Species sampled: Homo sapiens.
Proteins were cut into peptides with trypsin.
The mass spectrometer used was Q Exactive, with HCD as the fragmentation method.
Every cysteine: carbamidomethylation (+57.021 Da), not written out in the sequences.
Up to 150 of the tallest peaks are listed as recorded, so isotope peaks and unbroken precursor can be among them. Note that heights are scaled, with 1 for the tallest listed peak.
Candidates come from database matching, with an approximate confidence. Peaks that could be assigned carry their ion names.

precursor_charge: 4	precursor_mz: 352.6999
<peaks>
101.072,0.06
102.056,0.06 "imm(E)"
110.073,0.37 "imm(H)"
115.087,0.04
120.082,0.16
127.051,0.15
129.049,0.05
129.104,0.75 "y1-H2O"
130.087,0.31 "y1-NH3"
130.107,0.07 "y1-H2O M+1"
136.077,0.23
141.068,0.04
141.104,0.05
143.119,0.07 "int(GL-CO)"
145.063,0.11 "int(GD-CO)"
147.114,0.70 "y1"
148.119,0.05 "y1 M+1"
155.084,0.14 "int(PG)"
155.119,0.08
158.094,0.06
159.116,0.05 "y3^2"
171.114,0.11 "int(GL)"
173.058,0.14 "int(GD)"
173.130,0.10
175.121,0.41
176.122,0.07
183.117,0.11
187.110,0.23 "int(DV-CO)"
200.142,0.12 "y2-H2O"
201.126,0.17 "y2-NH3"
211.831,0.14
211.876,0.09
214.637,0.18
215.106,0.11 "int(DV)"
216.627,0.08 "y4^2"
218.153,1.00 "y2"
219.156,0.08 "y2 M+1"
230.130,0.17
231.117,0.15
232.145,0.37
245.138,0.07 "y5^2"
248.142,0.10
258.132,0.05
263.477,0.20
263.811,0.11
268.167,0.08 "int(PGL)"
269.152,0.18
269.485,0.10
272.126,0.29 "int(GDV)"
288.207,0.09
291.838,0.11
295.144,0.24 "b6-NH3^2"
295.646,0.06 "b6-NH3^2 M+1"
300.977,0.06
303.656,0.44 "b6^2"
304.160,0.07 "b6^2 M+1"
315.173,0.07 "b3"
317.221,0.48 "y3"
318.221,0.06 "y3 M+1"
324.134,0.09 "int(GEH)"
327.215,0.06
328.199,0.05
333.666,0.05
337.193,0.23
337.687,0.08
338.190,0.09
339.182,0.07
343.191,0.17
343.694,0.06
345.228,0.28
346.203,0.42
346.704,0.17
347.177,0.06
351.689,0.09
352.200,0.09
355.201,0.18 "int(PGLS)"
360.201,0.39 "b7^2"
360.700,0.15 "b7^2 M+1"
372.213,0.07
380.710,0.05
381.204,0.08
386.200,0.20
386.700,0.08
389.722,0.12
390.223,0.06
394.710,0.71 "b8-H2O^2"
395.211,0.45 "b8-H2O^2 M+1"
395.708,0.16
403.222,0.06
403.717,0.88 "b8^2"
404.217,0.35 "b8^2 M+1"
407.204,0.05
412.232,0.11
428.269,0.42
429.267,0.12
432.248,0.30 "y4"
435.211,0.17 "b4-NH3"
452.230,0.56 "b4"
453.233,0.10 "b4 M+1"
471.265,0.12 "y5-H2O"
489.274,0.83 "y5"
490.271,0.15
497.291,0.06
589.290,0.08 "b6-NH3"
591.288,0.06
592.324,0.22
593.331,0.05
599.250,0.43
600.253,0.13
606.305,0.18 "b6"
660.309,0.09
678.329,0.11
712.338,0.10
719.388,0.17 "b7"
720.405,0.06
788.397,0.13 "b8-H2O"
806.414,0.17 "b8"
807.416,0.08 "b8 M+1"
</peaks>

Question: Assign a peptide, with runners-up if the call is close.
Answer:
1. KGEHPGLSIGDVAK - 0.99

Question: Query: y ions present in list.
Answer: y1, y2, y3, y4 and y5.

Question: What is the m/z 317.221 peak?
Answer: m/z 317.221 is identified as y3, representing the last 3 residues (VAK), charge 1+.

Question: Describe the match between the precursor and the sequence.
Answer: Taking 352.6952 as the calculated m/z, the error equals +13.3 ppm.

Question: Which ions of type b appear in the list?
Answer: b3, b4, b6, b7 and b8.